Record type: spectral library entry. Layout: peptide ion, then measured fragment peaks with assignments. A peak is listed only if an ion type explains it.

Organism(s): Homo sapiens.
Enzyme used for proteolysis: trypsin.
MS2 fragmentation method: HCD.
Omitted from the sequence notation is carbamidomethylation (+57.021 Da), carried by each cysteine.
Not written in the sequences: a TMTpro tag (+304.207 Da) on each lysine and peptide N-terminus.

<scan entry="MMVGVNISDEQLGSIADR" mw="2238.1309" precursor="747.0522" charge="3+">
<m_z>112.087 157.097 158.092 175.119 183.113 200.139 201.123 203.066 214.118 217.082 228.134 240.098 240.134 245.077 258.109 258.144 271.140 273.119 290.146 305.216 332.109 344.157 361.183 373.136 408.261 436.256 460.167 474.267 539.302 561.299 567.297 600.310 618.320 638.370 666.365 723.386 731.403 794.461 822.454 842.437 859.461 908.505 936.498 970.493 971.496 988.505 1049.588 1103.532 1104.534 1136.620 1172.550 1173.548 1190.563 1191.566 1303.652 1304.650</m_z>
<h>36 86 75 600 42 172 41 74 71 42 71 71 52 73 54 33 73 52 65 104 68 73 155 37 52 282 37 86 44 126 490 32 680 62 395 999 309 103 403 73 166 49 462 54 66 192 43 145 163 26 38 65 326 420 38 50</h>
<ion>"imm(R-17)" "internal-VG" "y(1)-17" "y(1)" "internal-IS-18" "internal-NI-28" "internal-IS" "internal-SD" "internal-VN" "internal-DE-28" "internal-NI" "internal-EQ-18" "internal-LGS-18" "internal-DE" "internal-EQ" "internal-LGS" "internal-GVN" "y(2)-17" "y(2)" "cleaved tag" "internal-SDE" "y(3)-17" "y(3)" "internal-DEQ" "a(1)" "b(1)" "internal-SDEQ" "y(4)" "a(2)" "y(5)" "b(2)" "y(6)-18" "y(6)" "a(3)" "b(3)" "b(4)" "y(7)" "a(5)" "b(5)" "y(8)-17" "y(8)" "a(6)" "b(6)" "y(9)-18" "y(9)-18 13C" "y(9)" "b(7)" "y(10)" "y(10) 13C" "b(8)" "y(11)-18" "y(11)-17" "y(11)" "y(11) 13C" "y(12)" "y(12) 13C"</ion>
</scan>
Confidence in the match: 0.99